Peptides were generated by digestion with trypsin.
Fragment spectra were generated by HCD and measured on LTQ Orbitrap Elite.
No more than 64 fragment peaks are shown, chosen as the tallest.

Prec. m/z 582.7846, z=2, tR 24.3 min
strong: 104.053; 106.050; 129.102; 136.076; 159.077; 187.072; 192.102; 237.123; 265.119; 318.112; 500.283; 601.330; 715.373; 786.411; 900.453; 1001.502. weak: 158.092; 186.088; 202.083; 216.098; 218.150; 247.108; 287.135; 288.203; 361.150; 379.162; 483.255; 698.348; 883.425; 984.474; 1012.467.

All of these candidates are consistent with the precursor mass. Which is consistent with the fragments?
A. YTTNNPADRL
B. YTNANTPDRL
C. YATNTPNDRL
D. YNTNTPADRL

B. Count the b and y ions that match: 4 for A, 9 for B, 3 for C and 4 for D.

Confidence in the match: 0.99
Peak labels:
ion	m/z
y2	288.203
y4	500.283
y5	601.330
y6	715.373
y7	786.411
y8	900.453
y9	1001.502
b2	265.119
b3	379.162
y4-NH3	483.255
y6-NH3	698.348
y8-NH3	883.425
y9-NH3	984.474
b2-H2O	247.108
b3-H2O	361.150
a2	237.123
int. NA-CO	158.092
int. NA	186.088
int. TN	216.098
int. TNA	287.135
immonium Y	136.076